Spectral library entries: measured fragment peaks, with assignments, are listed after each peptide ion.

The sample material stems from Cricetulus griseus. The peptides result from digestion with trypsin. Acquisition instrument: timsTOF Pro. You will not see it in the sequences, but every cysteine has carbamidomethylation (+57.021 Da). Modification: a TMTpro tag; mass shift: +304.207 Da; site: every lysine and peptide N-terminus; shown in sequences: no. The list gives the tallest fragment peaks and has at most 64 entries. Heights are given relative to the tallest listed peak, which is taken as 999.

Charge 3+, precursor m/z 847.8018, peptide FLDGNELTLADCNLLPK
> 120.0800 97 [immonium F]
> 136.0590 105
> 159.0890 137
> 167.0890 73
> 169.1330 27
> 187.1420 127
> 197.1310 42
> 200.1430 27
> 203.1010 27
> 229.1010 30
> 231.0680 51
> 253.2440 623
> 255.2520 744
> 259.2640 743
> 261.2710 804
> 263.2760 739
> 265.2840 738
> 281.1380 46
> 289.1060 44
> 309.0770 40
> 313.2400 59
> 367.1440 32
> 369.1950 90
> 388.1620 42 [internal CNL]
> 401.1970 54
> 413.1670 30
> 429.2740 29
> 451.3190 56 [y(1)]
> 452.2880 90 [b(1)]
> 459.2480 27
> 484.2290 30
> 490.7510 66
> 491.2560 70
> 547.3670 72 [b(2)-H2O]
> 548.3710 999 [y(2)]
> 565.3620 60 [b(2)]
> 574.2250 41
> 580.8020 29
> 589.3130 65
> 661.4560 338 [y(3)]
> 680.3900 152 [b(3)]
> 682.3970 42
> 690.3830 55
> 737.4110 83 [b(4)]
> 774.5340 42 [y(4)]
> 803.4580 44
> 851.4580 140 [b(5)]
> 854.4530 28
> 875.9160 26
> 963.5000 30
> 980.4990 318 [b(6)]
> 1093.5870 126 [b(7)]
> 1141.5780 60
> 1157.5420 37
> 1159.5710 136
> 1176.6169 295 [b(8)-H2O]
> 1194.6400 262 [b(8)]
> 1261.7080 45
> 1289.7130 197 [b(9)-H2O]
> 1378.7460 29 [b(10)]
> 1561.8740 29 [y(11)]
> 1692.9730 182
> 1863.9351 31 [b(14)-NH3]
> 1880.9370 214 [b(14)]
Conf.: very high

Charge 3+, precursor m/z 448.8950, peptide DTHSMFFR
> 110.0730 676 [immonium H]
> 120.0820 999 [immonium F]
> 143.0820 229
> 152.0830 61
> 158.0920 80 [y(1)-NH3]
> 175.1160 42 [y(1)]
> 191.0870 31
> 193.1090 15
> 195.0900 13
> 205.1040 78
> 223.1510 26
> 229.1470 30
> 231.1320 54
> 243.1390 57
> 251.2500 169
> 255.2520 197
> 257.2580 215
> 261.2720 225
> 265.2840 246
> 267.1500 13 [internal FF-CO]
> 271.0960 36
> 295.1410 41 [internal FF]
> 305.1620 25 [y(2)-NH3]
> 322.1830 11 [y(2)]
> 331.1710 26
> 333.1800 43
> 348.2600 13
> 357.1790 23
> 379.1890 33
> 411.1960 13
> 420.2420 95 [b(1)]
> 452.2290 13 [y(3)-NH3]
> 469.2560 24 [y(3)]
> 477.2620 13
> 493.2930 29 [a(2)]
> 503.2770 15 [b(2)-H2O]
> 521.2870 28 [b(2)]
> 600.2930 28 [y(4)]
> 687.3250 75 [y(5)]
Conf.: very high